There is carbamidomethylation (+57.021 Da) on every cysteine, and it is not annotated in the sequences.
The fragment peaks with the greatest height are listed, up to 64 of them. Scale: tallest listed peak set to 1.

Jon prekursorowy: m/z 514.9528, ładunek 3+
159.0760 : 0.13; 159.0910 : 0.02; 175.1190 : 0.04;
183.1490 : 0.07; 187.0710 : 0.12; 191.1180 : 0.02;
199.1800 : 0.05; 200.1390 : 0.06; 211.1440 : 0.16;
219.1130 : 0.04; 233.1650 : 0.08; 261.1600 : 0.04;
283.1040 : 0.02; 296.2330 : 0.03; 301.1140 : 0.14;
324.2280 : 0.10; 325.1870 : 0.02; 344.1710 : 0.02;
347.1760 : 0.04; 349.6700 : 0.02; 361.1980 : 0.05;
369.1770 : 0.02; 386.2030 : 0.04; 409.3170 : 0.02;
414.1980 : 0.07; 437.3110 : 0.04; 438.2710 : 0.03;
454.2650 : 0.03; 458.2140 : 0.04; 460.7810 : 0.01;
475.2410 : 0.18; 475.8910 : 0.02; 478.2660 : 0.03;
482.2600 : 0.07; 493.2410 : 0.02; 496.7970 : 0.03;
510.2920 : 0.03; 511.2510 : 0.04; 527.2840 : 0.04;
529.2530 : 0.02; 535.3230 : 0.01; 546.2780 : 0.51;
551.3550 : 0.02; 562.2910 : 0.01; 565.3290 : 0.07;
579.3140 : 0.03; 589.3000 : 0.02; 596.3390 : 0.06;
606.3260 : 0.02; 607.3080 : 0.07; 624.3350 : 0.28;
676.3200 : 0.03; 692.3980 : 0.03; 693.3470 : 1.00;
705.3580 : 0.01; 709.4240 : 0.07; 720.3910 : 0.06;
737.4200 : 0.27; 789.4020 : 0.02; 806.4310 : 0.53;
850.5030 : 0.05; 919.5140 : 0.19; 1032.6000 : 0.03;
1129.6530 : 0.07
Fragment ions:
175.1190,y(1) +R
361.1980,y(2) +W
475.2410,y(3) +N
546.2780,y(4) +A
693.3470,y(5) +F
347.1760,y(5)^2+
806.4310,y(6) +I
919.5140,y(7) +I
1032.6000,y(8) +L
1129.6530,y(9) +P
565.3290,y(9)^2+
187.0710,b(2) +GE
301.1140,b(3) +N
414.1980,b(4) +L
511.2510,b(5) +P
624.3350,b(6) +L
737.4200,b(7) +I
850.5030,b(8) +I
344.1710,y(2)-NH3
458.2140,y(3)-NH3
529.2530,y(4)-NH3
676.3200,y(5)-NH3
789.4020,y(6)-NH3
283.1040,b(3)-H2O
493.2410,b(5)-H2O
606.3260,b(6)-H2O
607.3080,b(6)-NH3
720.3910,b(7)-NH3
159.0760,a(2)
386.2030,a(4)
596.3390,a(6)
709.4240,a(7)
183.1490,int(LP-CO)
191.1180,int(FA-CO)
211.1440,int(LP)
219.1130,int(FA)
233.1650,int(IF-CO)
261.1600,int(IF)
324.2280,int(LPL)
325.1870,int(NLP)
437.3110,int(LPLI)
438.2710,int(NLPL)
159.0910,imm W
Possible identities:
1. GENLPLIIFANWR (confidence 99%)
Modifications: none; Molecular formula: C73H111N19O18; Backbone bonds with an ion: 11 of 12; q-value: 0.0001; From protein: Acetyl-CoA carboxylase ACC1 (ACC1, S8FE00); Position in protein: 2330-2342; Protein's organism: Toxoplasma gondii

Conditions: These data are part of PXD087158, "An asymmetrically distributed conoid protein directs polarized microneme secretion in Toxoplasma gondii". Sample: Toxoplasma gondii ME49. The sample: extract: streptavidin enrichment of biotinylated proteins, in-gel tryptic digest. Enzyme used for proteolysis: trypsin.